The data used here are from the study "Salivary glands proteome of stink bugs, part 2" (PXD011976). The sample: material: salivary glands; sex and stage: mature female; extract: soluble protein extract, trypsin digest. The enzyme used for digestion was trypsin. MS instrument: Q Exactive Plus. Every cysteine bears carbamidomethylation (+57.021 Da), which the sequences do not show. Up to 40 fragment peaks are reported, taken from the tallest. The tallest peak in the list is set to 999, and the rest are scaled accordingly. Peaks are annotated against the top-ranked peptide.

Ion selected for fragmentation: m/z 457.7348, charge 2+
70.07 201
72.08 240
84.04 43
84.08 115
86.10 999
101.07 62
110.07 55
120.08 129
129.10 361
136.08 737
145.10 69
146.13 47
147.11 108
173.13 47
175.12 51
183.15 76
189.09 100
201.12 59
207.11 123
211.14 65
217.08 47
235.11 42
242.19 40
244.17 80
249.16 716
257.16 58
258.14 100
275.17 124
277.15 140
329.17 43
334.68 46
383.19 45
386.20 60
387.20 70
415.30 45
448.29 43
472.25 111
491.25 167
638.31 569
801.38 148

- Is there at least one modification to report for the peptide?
  No, nothing to report.

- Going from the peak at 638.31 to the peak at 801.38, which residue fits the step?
  With a residue mass of 163.06, tyrosine (Y) matches the gap of 163.07.

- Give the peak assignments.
    147.11 y1 +K
  275.17 y2 +Q
  491.25 y4 +SE
  638.31 y5 +F
  801.38 y6 +Y
  277.15 b2 +LY
  129.10 y1-H2O
  257.16 y2-H2O
  258.14 y2-NH3
  386.20 y3-H2O
  249.16 a2
  189.09 int(SE-CO)
  207.11 int(FS-CO)
  217.08 int(SE)
  235.11 int(FS)
  84.04 E-H2O immonium
  84.08 K-NH3 immonium
  86.10 L/I immonium
  101.07 Q immonium
  120.08 F immonium
  136.08 Y immonium

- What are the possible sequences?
  * LYFSEQK (prob. 0.99)

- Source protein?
  Vitellogenin (NEZAVI_LOCUS339, A0A9P0E0R0), residues 516 to 522.

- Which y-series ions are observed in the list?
  y1, y2, y4, y5 and y6.

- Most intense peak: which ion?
  m/z 86.10 = L/I immonium; the immonium ion of leucine or isoleucine.